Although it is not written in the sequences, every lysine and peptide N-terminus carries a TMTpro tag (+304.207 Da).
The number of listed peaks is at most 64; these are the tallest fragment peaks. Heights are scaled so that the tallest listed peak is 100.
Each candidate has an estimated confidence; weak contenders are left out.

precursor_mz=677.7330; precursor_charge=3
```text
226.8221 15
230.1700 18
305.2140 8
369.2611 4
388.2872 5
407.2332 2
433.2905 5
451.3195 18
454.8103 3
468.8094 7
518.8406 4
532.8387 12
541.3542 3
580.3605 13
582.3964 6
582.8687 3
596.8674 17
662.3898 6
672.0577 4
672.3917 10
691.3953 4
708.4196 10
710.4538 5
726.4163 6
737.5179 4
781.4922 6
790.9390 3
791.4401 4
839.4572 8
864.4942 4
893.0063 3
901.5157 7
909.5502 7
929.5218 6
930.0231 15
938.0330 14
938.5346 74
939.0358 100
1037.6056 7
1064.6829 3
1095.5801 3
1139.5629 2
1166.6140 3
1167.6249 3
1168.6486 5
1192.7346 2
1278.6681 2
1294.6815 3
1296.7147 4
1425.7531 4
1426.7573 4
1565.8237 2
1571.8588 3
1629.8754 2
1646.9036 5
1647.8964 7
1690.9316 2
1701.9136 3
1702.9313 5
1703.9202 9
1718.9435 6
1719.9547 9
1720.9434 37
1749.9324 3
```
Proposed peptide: KQAQQMQEK (prob. 0.99)
Formula: C69[13C]21H154N18[15N]6O25S
Monoisotopic mass: 2030.1764 Da
Error: +0.4 ppm
Share of listed intensity explained: 25%
Cleavages seen: 8 of 8
Observed mass: 2030.177 Da
Specificity: one end was not made by the enzyme
Order not fixed by the main ion series: none
Labelled peaks:
mz,ion
305.2140,cleaved tag
369.2611,b1²⁺
433.2905,b2²⁺
451.3195,y1
468.8094,b3²⁺
532.8387,b4²⁺
580.3605,y2
596.8674,b5²⁺
662.3898,b6²⁺
672.0577,precursor-NH3³⁺
691.3953,y3-NH3
708.4196,y3
726.4163,b7²⁺
737.5179,b1
790.9390,b8²⁺
791.4401,b8²⁺ iso1
839.4572,y4
1095.5801,y6
1166.6140,y7
1167.6249,y7 iso1
1192.7346,b5
1294.6815,y8

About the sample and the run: The protease here was trypsin. Instrument for these spectra: Orbitrap Fusion Lumos.